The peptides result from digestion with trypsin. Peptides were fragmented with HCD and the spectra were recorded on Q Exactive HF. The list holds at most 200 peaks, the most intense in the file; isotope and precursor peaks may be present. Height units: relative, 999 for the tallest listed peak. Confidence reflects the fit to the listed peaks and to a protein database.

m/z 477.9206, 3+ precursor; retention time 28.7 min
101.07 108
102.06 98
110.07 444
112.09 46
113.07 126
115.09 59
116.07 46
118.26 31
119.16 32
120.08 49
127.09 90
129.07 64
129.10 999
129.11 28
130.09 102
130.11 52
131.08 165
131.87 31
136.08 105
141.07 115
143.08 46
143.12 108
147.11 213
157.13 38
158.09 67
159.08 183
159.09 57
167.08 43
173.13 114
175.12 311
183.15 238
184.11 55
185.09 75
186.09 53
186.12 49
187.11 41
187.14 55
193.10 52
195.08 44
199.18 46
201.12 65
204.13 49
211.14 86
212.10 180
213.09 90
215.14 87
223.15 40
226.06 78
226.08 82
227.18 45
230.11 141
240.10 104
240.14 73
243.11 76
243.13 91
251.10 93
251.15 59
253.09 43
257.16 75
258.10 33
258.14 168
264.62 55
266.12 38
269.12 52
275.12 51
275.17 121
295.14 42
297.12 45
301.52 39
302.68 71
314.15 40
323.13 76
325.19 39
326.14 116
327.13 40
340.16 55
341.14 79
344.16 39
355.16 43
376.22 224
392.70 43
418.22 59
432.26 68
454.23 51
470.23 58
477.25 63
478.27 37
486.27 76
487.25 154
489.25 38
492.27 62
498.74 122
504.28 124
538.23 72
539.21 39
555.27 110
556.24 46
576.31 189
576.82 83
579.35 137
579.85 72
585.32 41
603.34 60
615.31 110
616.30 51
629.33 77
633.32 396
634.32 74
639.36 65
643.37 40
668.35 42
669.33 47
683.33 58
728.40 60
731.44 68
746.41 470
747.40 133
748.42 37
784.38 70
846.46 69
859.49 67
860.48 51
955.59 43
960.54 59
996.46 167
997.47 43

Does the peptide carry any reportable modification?
Modifications to report: none.

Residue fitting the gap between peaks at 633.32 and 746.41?
The spacing of 113.09 matches leucine or isoleucine (L/I), whose residue mass is 113.08.

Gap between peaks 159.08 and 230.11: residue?
A difference of 71.03 is observed; it matches alanine (A), residue mass 71.04.

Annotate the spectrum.
147.11 -> y(1), 275.17 -> y(2), 376.22 -> y(3), 504.28 -> y(4), 633.32 -> y(5), 746.41 -> y(6), 859.49 -> y(7), 960.54 -> y(8), 159.08 -> b(2), 230.11 -> b(3), 344.16 -> b(4), 129.10 -> y(1)-18, 130.09 -> y(1)-17, 257.16 -> y(2)-18, 258.14 -> y(2)-17, 486.27 -> y(4)-18, 487.25 -> y(4)-17, 615.31 -> y(5)-18, 728.40 -> y(6)-18, 141.07 -> b(2)-18, 212.10 -> b(3)-18, 326.14 -> b(4)-18, 327.13 -> b(4)-17, 556.24 -> b(6)-17, 131.08 -> a(2), 314.15 -> internal-ANQ, 101.07 -> Q immonium, 102.06 -> E immonium, 130.11 -> y(1)-18 isotope, 747.40 -> y(6) isotope, 860.48 -> y(7) isotope

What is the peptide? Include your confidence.
GTANQTLLEQTQK (0.99)